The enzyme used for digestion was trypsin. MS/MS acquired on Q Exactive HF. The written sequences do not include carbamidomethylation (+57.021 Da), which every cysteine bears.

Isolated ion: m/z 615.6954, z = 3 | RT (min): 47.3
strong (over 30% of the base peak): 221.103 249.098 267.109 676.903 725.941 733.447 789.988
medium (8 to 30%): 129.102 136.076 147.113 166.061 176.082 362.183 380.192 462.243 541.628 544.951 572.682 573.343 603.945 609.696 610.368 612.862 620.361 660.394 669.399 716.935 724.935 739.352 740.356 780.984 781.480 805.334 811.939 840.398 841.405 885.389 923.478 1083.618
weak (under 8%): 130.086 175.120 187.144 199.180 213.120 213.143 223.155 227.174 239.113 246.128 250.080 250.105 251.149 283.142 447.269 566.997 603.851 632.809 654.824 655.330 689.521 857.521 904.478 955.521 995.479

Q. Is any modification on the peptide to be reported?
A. No.

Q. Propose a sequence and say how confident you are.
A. EHLILRPELINRVDK
Confidence in the match: firm
Lower-ranked matches: none

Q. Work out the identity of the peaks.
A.
| m/z | ion |
|---|---|
| 129.10 | y1-H2O |
| 130.09 | y1-NH3 |
| 147.11 | y1 |
| 199.18 | int. LI-CO |
| 223.16 | int. HL-CO |
| 227.17 | int. LI |
| 239.11 | a2 |
| 249.10 | b2-H2O |
| 251.15 | int. HL |
| 267.11 | b2 |
| 362.18 | b3-H2O |
| 380.19 | b3 |
| 572.68 | y14 3+ |
| 609.70 | parent-H2O 3+ |
| 620.36 | y10 2+ |
| 676.90 | y11 2+ |
| 724.94 | y12-NH3 2+ |
| 733.45 | y12 2+ |
| 780.98 | y13-H2O 2+ |
| 781.48 | y13-NH3 2+ |
| 789.99 | y13 2+ |
| 857.52 | y7 |
| 1083.62 | y9 |